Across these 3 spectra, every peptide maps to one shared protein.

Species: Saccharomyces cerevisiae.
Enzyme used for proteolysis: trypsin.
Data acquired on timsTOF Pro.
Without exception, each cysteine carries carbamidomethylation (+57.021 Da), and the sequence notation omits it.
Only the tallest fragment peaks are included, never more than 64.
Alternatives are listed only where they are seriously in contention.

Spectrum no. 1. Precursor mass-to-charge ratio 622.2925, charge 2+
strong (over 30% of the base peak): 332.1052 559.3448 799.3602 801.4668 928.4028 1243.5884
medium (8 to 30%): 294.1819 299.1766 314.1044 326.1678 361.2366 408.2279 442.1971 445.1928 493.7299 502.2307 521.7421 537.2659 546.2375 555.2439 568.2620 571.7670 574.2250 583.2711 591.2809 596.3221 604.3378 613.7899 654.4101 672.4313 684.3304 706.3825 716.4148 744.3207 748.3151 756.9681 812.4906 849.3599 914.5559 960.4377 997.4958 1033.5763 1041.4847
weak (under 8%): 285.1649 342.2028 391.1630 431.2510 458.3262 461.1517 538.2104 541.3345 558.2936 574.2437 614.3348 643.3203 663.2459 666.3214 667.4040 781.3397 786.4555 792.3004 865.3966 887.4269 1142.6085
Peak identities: 294.18 (y2 +FK); 408.23 (y3 +N); 537.27 (y4 +E); 684.33 (y5 +F); 799.36 (y6 +D); 928.40 (y7 +E); 1041.48 (y8 +L); 571.77 (y9++ +T); 666.32 (y5-H2O); 781.34 (y6-H2O); 613.79 (precursor-NH3++); 1243.59 (precursor); 391.16 (internal FEN)
Leading candidate: TTLEDFENFK
Confidence in the match: 0.99
Lower-ranked matches: none found

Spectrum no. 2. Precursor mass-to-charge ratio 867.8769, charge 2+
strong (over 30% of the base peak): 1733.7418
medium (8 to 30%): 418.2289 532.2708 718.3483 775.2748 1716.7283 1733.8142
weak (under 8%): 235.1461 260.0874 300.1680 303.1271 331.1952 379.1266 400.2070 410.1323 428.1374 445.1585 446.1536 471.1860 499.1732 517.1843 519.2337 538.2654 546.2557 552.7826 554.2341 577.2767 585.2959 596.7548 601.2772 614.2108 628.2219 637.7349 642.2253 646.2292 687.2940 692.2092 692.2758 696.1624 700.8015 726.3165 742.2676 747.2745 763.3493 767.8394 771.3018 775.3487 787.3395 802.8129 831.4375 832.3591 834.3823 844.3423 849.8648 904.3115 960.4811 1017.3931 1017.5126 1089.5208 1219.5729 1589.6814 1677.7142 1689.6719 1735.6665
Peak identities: 331.20 (y3 +PSK); 418.23 (y4 +S); 532.27 (y5 +N); 718.35 (y6 +W); 831.44 (y7 +L); 960.48 (y8 +E); 1089.52 (y9 +E); 1677.71 (y15); 446.15 (b5); 517.18 (b6 +A); 646.23 (b7 +E); 775.27 (b8 +E); 904.31 (b9 +E); 1017.39 (b10 +L); 601.28 (y10-NH3++); 787.34 (y14-NH3++); 428.14 (b5-H2O); 499.17 (b6-H2O); 628.22 (b7-H2O); 747.27 (a8); 445.16 (internal EDAE)
Leading candidate: GSGEDAEEELWNSPSK
Confidence in the match: 0.99
Lower-ranked matches: none found

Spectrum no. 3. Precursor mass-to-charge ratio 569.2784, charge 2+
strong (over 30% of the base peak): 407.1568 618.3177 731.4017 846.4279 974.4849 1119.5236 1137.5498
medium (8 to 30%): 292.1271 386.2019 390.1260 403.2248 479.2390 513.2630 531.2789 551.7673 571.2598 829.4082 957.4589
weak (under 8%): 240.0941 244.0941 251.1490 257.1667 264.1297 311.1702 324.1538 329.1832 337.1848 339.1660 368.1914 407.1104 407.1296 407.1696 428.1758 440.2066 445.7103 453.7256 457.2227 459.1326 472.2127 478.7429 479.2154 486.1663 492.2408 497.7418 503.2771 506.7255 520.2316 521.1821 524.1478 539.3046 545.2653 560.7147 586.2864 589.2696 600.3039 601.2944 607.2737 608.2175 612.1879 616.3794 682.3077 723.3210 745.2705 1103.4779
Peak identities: 403.22 (y3 +QQK); 531.28 (y4 +Q); 618.32 (y5 +S); 731.40 (y6 +L); 846.43 (y7 +D); 974.48 (y8 +Q); 292.13 (b2 +YQ); 407.16 (b3 +D); 520.23 (b4 +L); 607.27 (b5 +S); 386.20 (y3-NH3); 600.30 (y5-H2O); 601.29 (y5-NH3); 829.41 (y7-NH3); 957.46 (y8-NH3); 478.74 (y8-H2O++); 479.24 (y8-NH3++); 390.13 (b3-NH3); 589.27 (b5-H2O); 264.13 (a2); 492.24 (a4); 1137.55 (precursor); 311.17 (internal LSQ-H2O); 329.18 (internal LSQ); 472.21 (internal SQQQ)
Leading candidate: YQDLSQQQK
Confidence in the match: 0.99
Lower-ranked matches: none found

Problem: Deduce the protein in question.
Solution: Protein MLP2 (MLP2, P40457).